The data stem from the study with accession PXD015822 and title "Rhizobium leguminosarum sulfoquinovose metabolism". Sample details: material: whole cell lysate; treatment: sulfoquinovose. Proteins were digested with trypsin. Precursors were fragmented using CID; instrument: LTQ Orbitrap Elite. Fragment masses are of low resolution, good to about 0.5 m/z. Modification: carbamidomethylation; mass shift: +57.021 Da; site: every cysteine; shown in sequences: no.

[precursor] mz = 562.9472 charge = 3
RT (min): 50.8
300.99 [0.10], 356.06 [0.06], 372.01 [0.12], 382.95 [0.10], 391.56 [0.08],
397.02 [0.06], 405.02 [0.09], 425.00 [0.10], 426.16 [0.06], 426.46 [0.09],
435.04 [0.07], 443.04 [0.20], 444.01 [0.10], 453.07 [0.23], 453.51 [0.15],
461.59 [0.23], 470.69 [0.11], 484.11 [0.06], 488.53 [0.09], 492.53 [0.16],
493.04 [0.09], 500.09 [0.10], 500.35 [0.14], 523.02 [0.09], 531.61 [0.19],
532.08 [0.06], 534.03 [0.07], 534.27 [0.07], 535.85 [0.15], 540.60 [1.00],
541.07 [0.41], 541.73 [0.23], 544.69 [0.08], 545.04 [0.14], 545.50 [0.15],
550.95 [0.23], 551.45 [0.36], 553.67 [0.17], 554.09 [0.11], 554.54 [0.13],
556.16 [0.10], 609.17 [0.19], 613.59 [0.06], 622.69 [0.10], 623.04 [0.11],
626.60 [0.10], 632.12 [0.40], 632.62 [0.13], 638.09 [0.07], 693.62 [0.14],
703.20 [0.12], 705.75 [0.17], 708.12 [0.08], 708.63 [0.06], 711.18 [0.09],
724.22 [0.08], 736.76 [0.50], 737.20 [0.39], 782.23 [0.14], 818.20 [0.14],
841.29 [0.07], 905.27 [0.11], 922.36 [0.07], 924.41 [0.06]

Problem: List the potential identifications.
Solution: GIHAFGQASDM[Oxidation]IAAGPK, confident

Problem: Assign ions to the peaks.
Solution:
- y3+, 300.99
- y4+, 372.01
- y5+, 443.04
- y6+, 556.16
- y7+, 703.20
- y8+, 818.20
- y9+, 905.27
- y9++, 453.07
- y10++, 488.53
- b7+, 711.18
- b7++, 356.06
- b8+, 782.23
- b8++, 391.56
- b9++, 435.04
- b10++, 492.53
- b12++, 622.69
- b14++, 693.62
- b12-H2O++, 613.59

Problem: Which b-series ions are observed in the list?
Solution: b7, b8, b9, b10, b12 and b14.

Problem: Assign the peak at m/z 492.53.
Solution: m/z 492.53, ion b10++, the first 10 residues (GIHAFGQASD), charge 2+.

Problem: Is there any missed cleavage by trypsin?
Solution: No.

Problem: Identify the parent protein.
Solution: Simple sugar transport system substrate-binding protein (GGI64_000499, A0A7Z0DU92, Rhizobium leguminosarum), residues 230 to 246 (shared; other genes: 7).